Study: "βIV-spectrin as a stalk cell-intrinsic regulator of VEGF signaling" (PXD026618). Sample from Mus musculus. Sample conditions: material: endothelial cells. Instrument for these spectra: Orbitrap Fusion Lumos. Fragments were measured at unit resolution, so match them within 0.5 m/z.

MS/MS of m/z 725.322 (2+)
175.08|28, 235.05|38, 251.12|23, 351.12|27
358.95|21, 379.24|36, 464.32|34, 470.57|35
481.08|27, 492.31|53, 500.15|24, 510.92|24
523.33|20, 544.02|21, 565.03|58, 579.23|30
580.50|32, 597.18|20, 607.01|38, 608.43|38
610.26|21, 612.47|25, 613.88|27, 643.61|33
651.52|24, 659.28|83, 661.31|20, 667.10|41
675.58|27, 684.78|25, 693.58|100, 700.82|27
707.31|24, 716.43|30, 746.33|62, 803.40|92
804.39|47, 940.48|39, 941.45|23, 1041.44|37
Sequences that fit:
  SM(+15.99)SSTHGSPSVNSR: firm, 99%
Mods: oxidation on M2
Elemental formula: C55H92N20O24S
Theoretical neutral mass: 1448.6314 Da
Explained intensity: 43%
Backbone bonds with an ion: 8 of 13
Observed mass: 1448.629 Da
Peak annotations: [(803.40, "y8+"), (659.28, "y6+"), (746.33, "y7+"), (565.03, "y11++"), (804.39, "y8+ 13C"), (940.48, "y9+"), (608.43, "y12++"), (235.05, "b2+"), (1041.44, "y10+"), (470.57, "y9++"), (716.43, "parent-H2O++"), (175.08, "y1+"), (941.45, "y9+ 13C")]